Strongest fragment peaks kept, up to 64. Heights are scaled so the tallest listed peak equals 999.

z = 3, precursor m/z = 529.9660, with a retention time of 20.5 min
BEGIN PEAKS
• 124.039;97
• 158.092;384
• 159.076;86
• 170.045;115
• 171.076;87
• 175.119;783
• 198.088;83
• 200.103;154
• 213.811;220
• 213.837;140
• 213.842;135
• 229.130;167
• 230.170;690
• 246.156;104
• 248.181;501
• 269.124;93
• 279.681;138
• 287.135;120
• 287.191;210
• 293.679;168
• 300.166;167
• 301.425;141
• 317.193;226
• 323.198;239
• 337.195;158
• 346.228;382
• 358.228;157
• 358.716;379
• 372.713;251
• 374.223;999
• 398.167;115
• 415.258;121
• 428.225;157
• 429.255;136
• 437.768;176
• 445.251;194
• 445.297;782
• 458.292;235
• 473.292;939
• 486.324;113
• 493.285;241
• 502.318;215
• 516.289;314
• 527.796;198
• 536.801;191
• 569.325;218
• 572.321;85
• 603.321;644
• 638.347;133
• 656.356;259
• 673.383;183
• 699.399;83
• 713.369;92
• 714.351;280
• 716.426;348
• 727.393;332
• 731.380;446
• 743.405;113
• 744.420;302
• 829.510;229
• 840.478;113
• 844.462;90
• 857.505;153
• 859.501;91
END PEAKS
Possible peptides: {"[TMT6plex]-RAESALQSAQAAR": 0.99}
Modified residues: a TMT 6/10/11-plex tag on the N-terminus
Precursor mass error: +4.4 ppm
Matched intensity: 55%
Cleavages seen: 10 of 12
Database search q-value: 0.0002
Protein match: Ciliary rootlet coiled-coil protein 2 (Crocc2, F6XLV1)
Position in protein: 1456-1468
Organism: Mus musculus
Precursor neutral mass: 1586.876 Da
Annotation:
- y(1)-NH3, 158.092
- int SA, 159.076
- y(1), 175.119
- int AQ, 200.103
- y(2)-NH3, 229.130
- tag ion, 230.170
- y(2), 246.156
- int QSA-H2O, 269.124
- int QSA, 287.135
- b(3)^2+, 293.679
- y(3)-NH3, 300.166
- y(3), 317.193
- b(4)^2+, 337.195
- b(5)^2+, 372.713
- y(4)-NH3, 428.225
- b(6)^2+, 429.255
- y(4), 445.251
- b(7)^2+, 493.285
- y(5), 516.289
- b(8)-H2O^2+, 527.796
- b(8)^2+, 536.801
- b(3)-NH3, 569.325
- b(9)^2+, 572.321
- y(6), 603.321
- b(4)-NH3, 656.356
- b(4), 673.383
- y(7)-H2O, 713.369
- y(7)-NH3, 714.351
- a(5), 716.426
- b(5)-NH3, 727.393
- y(7), 731.380
- b(5), 744.420
- a(6), 829.510
- b(6)-NH3, 840.478
- y(8), 844.462
- b(6), 857.505

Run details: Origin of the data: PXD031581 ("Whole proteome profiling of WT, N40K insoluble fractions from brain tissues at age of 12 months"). Organism of origin: Mus musculus. Experimental condition: run type: fraction series; material: hippocampus; time: 12 months of age; extract: RIPA-insoluble fraction (8 M urea, 2% SDS); tmt mix: wild type and N40K transgenic; fraction: 30. Protein digestion was performed with trypsin. Fragment spectra were generated by HCD and measured on Q Exactive HF.